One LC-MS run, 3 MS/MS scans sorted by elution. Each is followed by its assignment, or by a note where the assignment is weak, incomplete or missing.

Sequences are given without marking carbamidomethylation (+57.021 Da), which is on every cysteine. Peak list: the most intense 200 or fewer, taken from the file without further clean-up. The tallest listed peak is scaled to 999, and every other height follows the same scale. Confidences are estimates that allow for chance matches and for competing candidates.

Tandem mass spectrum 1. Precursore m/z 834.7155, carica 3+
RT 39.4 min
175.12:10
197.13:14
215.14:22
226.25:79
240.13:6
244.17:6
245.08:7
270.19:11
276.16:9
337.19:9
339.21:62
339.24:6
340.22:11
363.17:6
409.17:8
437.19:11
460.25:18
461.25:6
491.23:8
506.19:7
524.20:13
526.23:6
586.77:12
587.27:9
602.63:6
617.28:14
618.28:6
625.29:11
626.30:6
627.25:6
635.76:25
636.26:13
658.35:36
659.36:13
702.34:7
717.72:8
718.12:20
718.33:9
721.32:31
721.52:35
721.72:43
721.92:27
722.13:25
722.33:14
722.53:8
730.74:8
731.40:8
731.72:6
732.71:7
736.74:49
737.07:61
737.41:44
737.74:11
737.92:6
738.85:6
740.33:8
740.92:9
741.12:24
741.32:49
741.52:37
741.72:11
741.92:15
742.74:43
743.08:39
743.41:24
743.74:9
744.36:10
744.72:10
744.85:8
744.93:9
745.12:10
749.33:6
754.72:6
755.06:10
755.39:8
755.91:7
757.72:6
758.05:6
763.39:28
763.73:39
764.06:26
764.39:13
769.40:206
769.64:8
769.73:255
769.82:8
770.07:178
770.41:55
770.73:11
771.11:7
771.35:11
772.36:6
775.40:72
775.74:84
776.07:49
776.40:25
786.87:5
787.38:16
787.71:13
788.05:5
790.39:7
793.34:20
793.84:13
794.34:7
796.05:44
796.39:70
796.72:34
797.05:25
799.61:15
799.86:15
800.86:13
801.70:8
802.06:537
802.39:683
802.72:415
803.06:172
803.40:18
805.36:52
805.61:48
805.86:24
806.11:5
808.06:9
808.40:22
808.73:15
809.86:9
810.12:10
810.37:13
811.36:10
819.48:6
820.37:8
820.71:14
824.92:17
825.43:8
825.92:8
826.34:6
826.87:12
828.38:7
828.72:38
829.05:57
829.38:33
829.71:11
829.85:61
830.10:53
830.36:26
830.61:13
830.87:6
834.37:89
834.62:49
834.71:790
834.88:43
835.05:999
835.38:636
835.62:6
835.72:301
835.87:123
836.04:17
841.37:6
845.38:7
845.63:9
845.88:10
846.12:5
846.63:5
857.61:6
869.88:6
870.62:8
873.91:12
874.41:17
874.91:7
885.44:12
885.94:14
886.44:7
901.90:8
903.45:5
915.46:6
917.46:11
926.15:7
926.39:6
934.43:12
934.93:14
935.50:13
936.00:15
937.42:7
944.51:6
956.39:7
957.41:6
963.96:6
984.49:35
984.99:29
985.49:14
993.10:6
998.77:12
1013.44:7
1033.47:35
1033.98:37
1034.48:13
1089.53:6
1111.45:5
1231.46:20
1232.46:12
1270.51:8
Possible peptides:
1) RIS[+79.9663]PTPGKPSGPVS[+79.9663]RS[+79.9663]PTPTSR - 0.45
2) RIS[+79.9663]PTPGKPS[+79.9663]GPVSRS[+79.9663]PTPTSR - 0.35
3) none of these - 0.20
The site of the modification is ambiguous.
Interpreted peaks for the leading candidate: 835.05 precursor^3+ isotope, 834.71 precursor^3+, 802.39 precursor-H3PO4^3+ isotope, 835.38 precursor^3+ 2nd isotope, 802.06 precursor-H3PO4^3+, 802.72 precursor-H3PO4^3+ 2nd isotope, 835.72 precursor^3+ 3rd isotope, 803.06 precursor-H3PO4^3+ 3rd isotope, 339.21 b3-H3PO4, 829.05 precursor-H2O^3+ isotope, 828.72 precursor-H2O^3+, 1033.98 y19^2+ isotope, 658.35 y6, 1033.47 y19^2+, 984.49 y19-H3PO4^2+, 829.38 precursor-H2O^3+ 2nd isotope, 984.99 y19-H3PO4^2+ isotope, 808.40 y15-H3PO4^2+, 793.34 y14^2+, 460.25 y4, 874.41 b16-H3PO4^2+ isotope, 985.49 y19-H3PO4^2+ 2nd isotope, 934.93 y17^2+ isotope, 885.94 y17-H3PO4^2+ isotope, 617.28 b5-H2O, 793.84 y14^2+ isotope, 1034.48 y19^2+ 2nd isotope, 659.36 y6 isotope, 934.43 y17^2+, 873.91 b16-H3PO4^2+, 885.44 y17-H3PO4^2+, 771.35 b7-H2O, 437.19 b3, 829.71 precursor-H2O^3+ 3rd isotope, 270.19 b2, 340.22 b3-H3PO4 isotope, 917.46 b8, 175.12 y1, 744.36 y14-H3PO4^2+, 744.85 y14-H3PO4^2+ isotope, 491.23 y8^2+, 874.91 b16-H3PO4^2+ 2nd isotope, 886.44 y17-H3PO4^2+ 2nd isotope, 1013.44 b18-NH3^2+, 794.34 y14^2+ 2nd isotope, 819.48 b8-H3PO4, 618.28 b5-H2O isotope, 461.25 y4 isotope, 772.36 b7-H2O isotope

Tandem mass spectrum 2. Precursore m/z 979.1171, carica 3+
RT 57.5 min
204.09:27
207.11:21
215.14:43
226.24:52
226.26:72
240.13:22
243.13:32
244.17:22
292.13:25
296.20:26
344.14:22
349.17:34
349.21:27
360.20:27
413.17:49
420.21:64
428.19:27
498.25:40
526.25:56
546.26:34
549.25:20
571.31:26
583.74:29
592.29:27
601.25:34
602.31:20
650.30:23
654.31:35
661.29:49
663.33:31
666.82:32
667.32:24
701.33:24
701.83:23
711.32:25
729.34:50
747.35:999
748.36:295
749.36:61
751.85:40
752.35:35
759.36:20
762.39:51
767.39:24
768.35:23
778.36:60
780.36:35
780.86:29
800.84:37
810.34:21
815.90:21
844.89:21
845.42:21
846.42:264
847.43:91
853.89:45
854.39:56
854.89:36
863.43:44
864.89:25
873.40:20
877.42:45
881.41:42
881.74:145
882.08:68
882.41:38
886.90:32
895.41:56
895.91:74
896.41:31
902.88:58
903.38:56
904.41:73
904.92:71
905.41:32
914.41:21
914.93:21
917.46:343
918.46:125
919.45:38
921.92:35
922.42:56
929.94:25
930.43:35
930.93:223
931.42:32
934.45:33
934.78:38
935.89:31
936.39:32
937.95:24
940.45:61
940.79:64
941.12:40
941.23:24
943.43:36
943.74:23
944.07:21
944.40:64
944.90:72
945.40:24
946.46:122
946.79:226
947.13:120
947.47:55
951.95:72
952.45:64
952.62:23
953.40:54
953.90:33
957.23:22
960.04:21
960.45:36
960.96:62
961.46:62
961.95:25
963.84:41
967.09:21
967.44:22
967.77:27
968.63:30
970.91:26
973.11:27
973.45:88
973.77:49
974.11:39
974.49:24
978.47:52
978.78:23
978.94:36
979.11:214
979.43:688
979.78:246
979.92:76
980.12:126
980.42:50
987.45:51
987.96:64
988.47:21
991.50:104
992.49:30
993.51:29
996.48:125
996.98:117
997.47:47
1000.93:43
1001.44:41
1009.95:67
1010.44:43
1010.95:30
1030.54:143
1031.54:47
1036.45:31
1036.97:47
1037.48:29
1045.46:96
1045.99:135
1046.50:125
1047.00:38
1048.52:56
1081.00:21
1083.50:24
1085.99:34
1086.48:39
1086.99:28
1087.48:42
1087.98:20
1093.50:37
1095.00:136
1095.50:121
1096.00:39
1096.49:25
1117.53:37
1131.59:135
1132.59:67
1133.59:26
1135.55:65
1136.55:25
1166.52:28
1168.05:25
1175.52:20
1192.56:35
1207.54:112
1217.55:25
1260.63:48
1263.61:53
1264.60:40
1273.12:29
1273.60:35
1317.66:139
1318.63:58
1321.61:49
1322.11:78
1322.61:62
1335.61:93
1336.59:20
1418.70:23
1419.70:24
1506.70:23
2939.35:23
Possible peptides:
1) PVVNHNTTQGSGAS[+79.9663]STGETLAVPTEASDK - 0.85
2) PVVNHNTTQGSGASS[+79.9663]TGETLAVPTEASDK - 0.10
The site of the modification is ambiguous.
Interpreted peaks for the leading candidate: 747.35 y7, 917.46 y9, 748.36 y7 isotope, 846.42 y8, 946.79 precursor-H3PO4^3+ isotope, 979.11 precursor^3+, 1030.54 y10, 1317.66 y13, 1095.00 b22^2+, 1131.59 y11, 996.48 b21-H3PO4^2+, 918.46 y9 isotope, 946.46 precursor-H3PO4^3+, 1095.50 b22^2+ isotope, 947.13 precursor-H3PO4^3+ 2nd isotope, 996.98 b21-H3PO4^2+ isotope, 991.50 b9, 1045.46 b21^2+, 847.43 y8 isotope, 973.45 precursor-NH3^3+, 904.41 b19-H3PO4^2+, 944.90 y19^2+ isotope, 904.92 b19-H3PO4^2+ isotope, 1009.95 b20^2+, 1132.59 y11 isotope, 1135.55 b11, 987.96 y21-H3PO4^2+, 944.40 y19^2+, 420.21 y4, 961.46 b20-H3PO4^2+ isotope, 960.96 b20-H3PO4^2+, 749.36 y7 2nd isotope, 902.88 b18^2+, 854.39 b18-H3PO4^2+ isotope, 1048.52 b10, 903.38 b18^2+ isotope, 947.47 precursor-H3PO4^3+ 3rd isotope, 953.40 b19^2+, 1263.61 b13, 762.39 b7, 729.34 y7-H2O, 1260.63 y12, 1036.97 y21^2+, 997.47 b21-H3PO4^2+ 2nd isotope, 1031.54 y10 isotope, 853.89 b18-H3PO4^2+, 863.43 b8, 215.14 internal TL, 1000.93 b20-H2O^2+, 1087.48 y22^2+, 1001.44 b20-H2O^2+ isotope, 1096.00 b22^2+ 2nd isotope, 1086.48 b22-NH3^2+, 800.84 b16-H2O^2+, 1117.53 b11-H2O, 854.89 b18-H3PO4^2+ 2nd isotope, 1192.56 b12, 601.25 internal PTEASD, 349.17 y3, 1085.99 b22-H2O^2+, 953.90 b19^2+ isotope, 905.41 b19-H3PO4^2+ 2nd isotope, 666.82 b14-H3PO4^2+, 1036.45 b21-H2O^2+, 992.49 b9 isotope, 1037.48 y21^2+ isotope, 993.51 b9 2nd isotope, 1086.99 b22-NH3^2+ isotope, 973.11 precursor-H2O^3+, 1133.59 y11 2nd isotope, 296.20 b3, 1096.49 b22^2+ 3rd isotope, 1136.55 b11 isotope, 945.40 y19^2+ 2nd isotope, 1419.70 y14 isotope, 667.32 b14-H3PO4^2+ isotope, 650.30 y6, 1418.70 y14, 845.42 b8-H2O, 988.47 y21-H3PO4^2+ isotope, 1087.98 y22^2+ isotope, 549.25 y5

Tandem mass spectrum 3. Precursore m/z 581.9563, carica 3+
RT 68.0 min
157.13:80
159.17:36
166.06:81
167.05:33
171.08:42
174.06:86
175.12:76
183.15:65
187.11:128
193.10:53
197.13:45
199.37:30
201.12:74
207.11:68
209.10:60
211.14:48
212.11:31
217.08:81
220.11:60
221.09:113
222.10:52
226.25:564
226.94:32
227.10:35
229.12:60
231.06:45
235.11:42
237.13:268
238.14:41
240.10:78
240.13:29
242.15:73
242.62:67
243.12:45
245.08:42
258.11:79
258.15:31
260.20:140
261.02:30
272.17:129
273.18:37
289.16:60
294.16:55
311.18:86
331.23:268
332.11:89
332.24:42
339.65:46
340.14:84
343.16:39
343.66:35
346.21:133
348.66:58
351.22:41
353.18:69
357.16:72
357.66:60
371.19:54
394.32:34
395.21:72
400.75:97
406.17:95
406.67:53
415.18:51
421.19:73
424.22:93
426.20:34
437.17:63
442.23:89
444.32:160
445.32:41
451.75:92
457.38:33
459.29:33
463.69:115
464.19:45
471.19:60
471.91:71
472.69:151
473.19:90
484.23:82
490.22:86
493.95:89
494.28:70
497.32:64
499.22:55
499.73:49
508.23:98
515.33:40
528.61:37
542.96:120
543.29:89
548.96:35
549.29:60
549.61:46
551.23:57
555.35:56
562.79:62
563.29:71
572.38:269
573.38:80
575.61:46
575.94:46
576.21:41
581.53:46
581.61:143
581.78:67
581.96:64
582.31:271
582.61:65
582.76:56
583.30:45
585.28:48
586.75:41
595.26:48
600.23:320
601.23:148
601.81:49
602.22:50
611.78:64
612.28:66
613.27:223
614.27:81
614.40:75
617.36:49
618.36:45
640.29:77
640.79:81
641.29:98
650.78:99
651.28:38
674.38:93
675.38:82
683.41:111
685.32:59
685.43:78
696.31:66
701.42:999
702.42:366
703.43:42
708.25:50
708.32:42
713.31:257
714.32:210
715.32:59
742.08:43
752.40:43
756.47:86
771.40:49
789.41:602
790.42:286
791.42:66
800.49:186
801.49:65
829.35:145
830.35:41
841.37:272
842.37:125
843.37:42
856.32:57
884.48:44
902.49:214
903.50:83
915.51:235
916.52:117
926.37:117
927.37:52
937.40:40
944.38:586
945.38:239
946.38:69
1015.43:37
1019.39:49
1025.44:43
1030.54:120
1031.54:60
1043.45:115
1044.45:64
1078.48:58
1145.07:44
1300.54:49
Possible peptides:
1) VHGW[+3.9949]ETDDVEQIAIK - 0.90
Interpreted peaks: 701.42 y6, 944.38 b8, 702.42 y6 isotope, 572.38 y5, 237.13 b2, 331.23 y3, 945.38 b8 isotope, 915.51 y8, 613.27 b5, 800.49 y7, 444.32 y4, 472.69 b8^2+, 829.35 b7, 260.20 y2, 1030.54 y9, 916.52 y8 isotope, 926.37 b8-H2O, 1043.45 b9, 463.69 b8-H2O^2+, 683.41 y6-H2O, 650.78 b11^2+, 400.75 y7^2+, 406.17 b7-H2O^2+, 473.19 b8^2+ isotope, 442.23 internal EQIA, 332.11 internal TDD, 484.23 b4, 217.08 internal TD, 614.27 b5 isotope, 573.38 y5 isotope, 258.11 internal EQ, 240.10 internal EQ-H2O, 201.12 internal VE-CO, 242.15 internal QI, 946.38 b8 2nd isotope, 353.18 internal EQI-H2O, 242.62 b4^2+, 696.31 b6-H2O, 801.49 y7 isotope, 581.96 precursor^3+, 1044.45 b9 isotope, 1031.54 y9 isotope, 229.12 internal VE, 348.66 b6-H2O^2+, 555.35 y5-NH3, 294.16 b3, 371.19 internal EQI, 406.67 b7-H2O^2+ isotope, 927.37 b8-H2O isotope, 415.18 b7^2+, 1300.54 b11, 595.26 b5-H2O, 585.28 a5, 231.06 internal DD, 464.19 b8-H2O^2+ isotope, 243.12 b4^2+ isotope, 1025.44 b9-H2O, 332.24 y3 isotope, 703.43 y6 2nd isotope, 586.75 b10^2+, 351.22 y6^2+, 238.14 b2 isotope, 445.32 y4 isotope, 830.35 b7 isotope, 651.28 b11^2+ isotope

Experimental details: The specimen is from Arabidopsis thaliana. Recorded for this sample: strain: Col-0; genotype: wild type; material: shoot; treatment: abscisic acid (ABA); dose: 50 µM; time: 90 min; extract: phosphopeptide enrichment (HAMMOC). The proteins underwent trypsin digestion. Recorded with HCD fragmentation (instrument: Q Exactive).